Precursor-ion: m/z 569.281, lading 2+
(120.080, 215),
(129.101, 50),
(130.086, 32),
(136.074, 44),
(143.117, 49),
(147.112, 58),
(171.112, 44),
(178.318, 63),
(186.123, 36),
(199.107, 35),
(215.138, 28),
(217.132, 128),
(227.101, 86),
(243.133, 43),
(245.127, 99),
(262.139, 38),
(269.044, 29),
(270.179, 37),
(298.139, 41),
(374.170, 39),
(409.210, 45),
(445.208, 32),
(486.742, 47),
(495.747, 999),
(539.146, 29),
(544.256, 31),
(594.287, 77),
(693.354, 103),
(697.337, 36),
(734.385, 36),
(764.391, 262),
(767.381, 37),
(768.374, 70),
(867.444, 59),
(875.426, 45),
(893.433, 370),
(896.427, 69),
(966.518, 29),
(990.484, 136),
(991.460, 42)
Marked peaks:
495.747 y9++
893.433 y8
764.391 y7
120.080 F immonium
990.484 y9
217.132 a2
693.354 y6
245.127 b2
227.101 int PE
594.287 y5
147.112 y1
129.101 y1-H2O
143.117 int AV-CO
486.742 y9-H2O++
409.210 y3
875.426 y8-H2O
171.112 int AV
298.139 int PEA
374.170 b3
262.139 y2
199.107 int PE-CO
130.086 y1-NH3
445.208 b4
Suggested sequence: FPEAVNAFDK
Posterior probability: 0.99
Could also be: none found
Elemental formula: C53H76N12O16
Cleavages seen: 8 of 9
Neutral mass: 1136.547 Da
Order not fixed by the main ion series: N6-A7

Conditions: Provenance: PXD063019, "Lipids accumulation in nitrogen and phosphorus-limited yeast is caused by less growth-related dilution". Species listed for the study: Yarrowia lipolytica and Rhodotorula toruloides. Conditions of this sample: strain: IFO0880; material: cells; method: label-free data-dependent acquisition, Orbitrap Fusion Lumos. Protein digestion was performed with trypsin. Acquired with HCD fragmentation.